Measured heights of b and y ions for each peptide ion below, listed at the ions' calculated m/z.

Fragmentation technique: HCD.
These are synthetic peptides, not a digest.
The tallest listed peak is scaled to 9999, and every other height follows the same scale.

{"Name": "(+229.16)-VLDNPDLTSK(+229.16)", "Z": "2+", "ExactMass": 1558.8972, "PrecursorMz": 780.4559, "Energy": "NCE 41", "peakList": [[329.239,7797,"b1"],[376.276,2900,"y1"],[442.323,2800,"b2"],[463.308,3300,"y2"],[557.350,9999,"b3"],[564.355,2800,"y3"],[671.393,2800,"b4"],[677.440,3401,"y4"],[768.445,400,"b5"],[792.466,600,"y5"],[883.472,2700,"b6"],[889.519,2500,"y6"],[996.556,400,"b7"],[1003.562,800,"y7"],[1097.604,200,"b8"],[1118.589,400,"y8"],[1184.636,100,"b9"],[1231.673,300,"y9"]]}

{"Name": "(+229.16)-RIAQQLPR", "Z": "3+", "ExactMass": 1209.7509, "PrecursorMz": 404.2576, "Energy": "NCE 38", "peakList": [[136.589,300,"y2++"],[175.119,4799,"y1"],[193.132,300,"y3++"],[193.639,2400,"b1++"],[250.181,200,"b2++"],[272.172,6098,"y2"],[285.700,800,"b3++"],[349.729,2500,"b4++"],[385.256,2900,"y3"],[386.271,1000,"b1"],[413.758,9999,"b5++"],[470.301,1899,"b6++"],[513.314,3000,"y4"],[570.393,1000,"b3"],[641.373,1200,"y5"],[698.451,700,"b4"],[712.410,1200,"y6"],[825.494,800,"y7"],[826.510,1000,"b5"]]}

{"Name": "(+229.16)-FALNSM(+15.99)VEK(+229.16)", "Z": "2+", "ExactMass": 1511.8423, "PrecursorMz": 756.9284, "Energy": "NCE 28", "peakList": [[376.276,9999,"y1"],[377.239,8900,"b1"],[448.276,8700,"b2"],[505.318,4199,"y2"],[561.360,6298,"b3"],[604.387,3300,"y3"],[675.403,3899,"b4"],[751.422,900,"y4"],[762.435,2199,"b5"],[838.454,1100,"y5"],[909.470,500,"b6"],[952.497,1600,"y6"],[1008.539,600,"b7"],[1065.581,900,"y7"],[1136.618,1200,"y8"],[1137.581,1700,"b8"]]}

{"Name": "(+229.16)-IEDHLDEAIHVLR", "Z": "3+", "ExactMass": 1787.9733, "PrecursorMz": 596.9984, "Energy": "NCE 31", "peakList": [[175.119,1999,"y1"],[262.669,1400,"y4++"],[288.203,800,"y2"],[319.211,200,"y5++"],[343.254,200,"b1"],[354.729,200,"y6++"],[362.695,9999,"b4++"],[387.271,1500,"y3"],[419.237,2600,"b5++"],[472.297,900,"b2"],[476.750,7797,"b6++"],[524.330,5000,"y4"],[533.306,1400,"y9++"],[541.272,5800,"b7++"],[576.790,7299,"b8++"],[587.324,7299,"b3"],[601.836,1400,"y10++"],[633.332,900,"b9++"],[637.414,2700,"y5"],[659.349,500,"y11++"],[701.862,1200,"b10++"],[708.452,2700,"y6"],[724.383,5097,"b4"],[751.396,700,"b11++"],[807.938,700,"b12++"],[837.494,3701,"y7"],[952.521,9599,"y8"],[1065.605,1899,"y9"],[1081.536,200,"b7"],[1152.573,500,"b8"],[1265.657,700,"b9"]]}

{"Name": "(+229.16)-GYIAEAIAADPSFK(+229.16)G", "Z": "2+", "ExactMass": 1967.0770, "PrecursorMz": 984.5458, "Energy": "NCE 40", "peakList": [[287.192,3000,"b1"],[433.297,1999,"y2"],[450.255,6899,"b2"],[563.339,4099,"b3"],[580.366,1500,"y3"],[634.376,3401,"b4"],[667.398,800,"y4"],[763.419,6401,"b5"],[764.450,9999,"y5"],[834.456,5097,"b6"],[879.477,500,"y6"],[947.540,1800,"b7"],[950.514,400,"y7"],[1018.577,1000,"b8"],[1021.552,500,"y8"],[1089.614,300,"b9"],[1134.636,100,"y9"],[1204.641,1000,"b10"],[1205.673,200,"y10"]]}

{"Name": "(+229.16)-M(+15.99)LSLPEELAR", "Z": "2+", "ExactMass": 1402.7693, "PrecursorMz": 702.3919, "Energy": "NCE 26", "peakList": [[175.119,8100,"y1"],[359.240,8700,"y3"],[377.206,6098,"b1"],[488.283,9999,"y4"],[490.290,4699,"b2"],[577.322,1100,"b3"],[690.406,9599,"b4"],[714.378,9198,"y6"],[914.494,5898,"y8"],[916.501,7299,"b6"],[1027.578,9599,"y9"],[1045.544,6899,"b7"],[1158.628,1600,"b8"],[1229.665,3701,"b9"]]}